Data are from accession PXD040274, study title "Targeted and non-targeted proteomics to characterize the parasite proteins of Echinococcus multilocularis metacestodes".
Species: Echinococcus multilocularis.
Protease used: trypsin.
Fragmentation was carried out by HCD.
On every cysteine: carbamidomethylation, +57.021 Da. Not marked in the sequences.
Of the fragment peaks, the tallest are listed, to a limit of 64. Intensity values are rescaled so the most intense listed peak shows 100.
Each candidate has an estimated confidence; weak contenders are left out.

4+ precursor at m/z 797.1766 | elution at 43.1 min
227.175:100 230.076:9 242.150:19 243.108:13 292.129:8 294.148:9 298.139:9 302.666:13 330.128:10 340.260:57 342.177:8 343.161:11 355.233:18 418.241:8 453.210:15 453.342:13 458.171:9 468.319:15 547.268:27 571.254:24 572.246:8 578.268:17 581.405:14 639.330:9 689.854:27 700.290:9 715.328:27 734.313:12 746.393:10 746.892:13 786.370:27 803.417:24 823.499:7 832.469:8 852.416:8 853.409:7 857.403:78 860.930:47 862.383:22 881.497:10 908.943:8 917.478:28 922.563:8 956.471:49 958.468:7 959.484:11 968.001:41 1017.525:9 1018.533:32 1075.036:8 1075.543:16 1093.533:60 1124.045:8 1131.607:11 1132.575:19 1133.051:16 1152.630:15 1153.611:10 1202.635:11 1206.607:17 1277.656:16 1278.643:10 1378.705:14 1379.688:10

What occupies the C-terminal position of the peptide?
Arginine, i.e. R.

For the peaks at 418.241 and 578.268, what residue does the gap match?
That is a gap of 160.027, so it matches cysteine (C) with carbamidomethylation (residue mass 160.031).

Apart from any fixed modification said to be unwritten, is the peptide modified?
No, nothing to report.

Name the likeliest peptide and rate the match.
LLLLQGANVDDVTIDNLTALHVAAHCGSVR
Match confidence: confident

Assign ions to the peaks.
227.175 [b2] | 230.076 [int(DN)] | 242.150 [int(LQ)] | 243.108 [int(GAN)] | 330.128 [int(VDD)] | 340.260 [b3] | 342.177 [int(GANV)] | 343.161 [int(IDN)] | 355.233 [int(LLQ)] | 418.241 [y4] | 453.342 [b4] | 468.319 [int(LLLQ)] | 547.268 [y10^2+] | 578.268 [y5] | 581.405 [b5] | 639.330 [y12^2+] | 689.854 [y13^2+] | 715.328 [y6] | 746.393 [y14^2+] | 746.892 [y14^2+ iso1] | 786.370 [y7] | 803.417 [y15^2+] | 823.499 [b8] | 852.416 [y16-NH3^2+] | 857.403 [y8] | 860.930 [y16^2+] | 908.943 [y17-NH3^2+] | 917.478 [y17^2+] | 922.563 [b9] | 956.471 [y9] | 959.484 [y18-NH3^2+] | 968.001 [y18^2+] | 1017.525 [y19^2+] | 1075.036 [y20^2+] | 1075.543 [y20^2+ iso1] | 1093.533 [y10] | 1124.045 [y21-NH3^2+] | 1132.575 [y21^2+] | 1152.630 [b11] | 1206.607 [y11] | 1277.656 [y12] | 1378.705 [y13]